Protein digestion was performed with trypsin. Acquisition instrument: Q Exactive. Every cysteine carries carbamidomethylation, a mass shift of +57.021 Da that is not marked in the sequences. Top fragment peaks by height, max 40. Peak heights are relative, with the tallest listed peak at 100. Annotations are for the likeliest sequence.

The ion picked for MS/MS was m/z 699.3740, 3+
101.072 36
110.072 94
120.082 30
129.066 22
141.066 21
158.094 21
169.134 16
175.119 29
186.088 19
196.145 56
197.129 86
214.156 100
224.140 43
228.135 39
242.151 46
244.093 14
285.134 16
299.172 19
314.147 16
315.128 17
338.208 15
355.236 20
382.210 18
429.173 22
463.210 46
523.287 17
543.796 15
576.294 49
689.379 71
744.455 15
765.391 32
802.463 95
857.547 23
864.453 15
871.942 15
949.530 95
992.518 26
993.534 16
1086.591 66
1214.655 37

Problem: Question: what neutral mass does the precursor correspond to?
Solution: The calculation (m/z − 1.00728) × 3 returns 2095.100 Da.

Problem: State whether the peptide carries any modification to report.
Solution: The answer is no.

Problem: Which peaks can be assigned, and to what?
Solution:
ion	m/z
y(1)	175.119
y(3)	463.210
y(4)	576.294
y(5)	689.379
y(6)	802.463
y(7)	949.530
y(8)	1086.591
y(8) 2+	543.796
y(9)	1214.655
b(2)	242.151
b(3)	355.236
y(1)-NH3	158.094
b(2)-H2O	224.140
b(3)-NH3	338.208
b(5)-NH3	523.287
b(7)-H2O	765.391
b(8)-H2O	864.453
b(9)-H2O	992.518
a(1)	101.072
a(2)	214.156
internal-NA	186.088
internal-IN	228.135
internal-QD	244.093
internal-HF	285.134
internal-INA	299.172
internal-NAQ	314.147
internal-NAQD	429.173
imm. H	110.072
imm. F	120.082

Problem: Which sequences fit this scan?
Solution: QLINAQDVQHFLLLCQR
Match confidence: very strong

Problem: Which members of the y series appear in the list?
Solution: y1, y3, y4, y5, y6, y7, y8 and y9.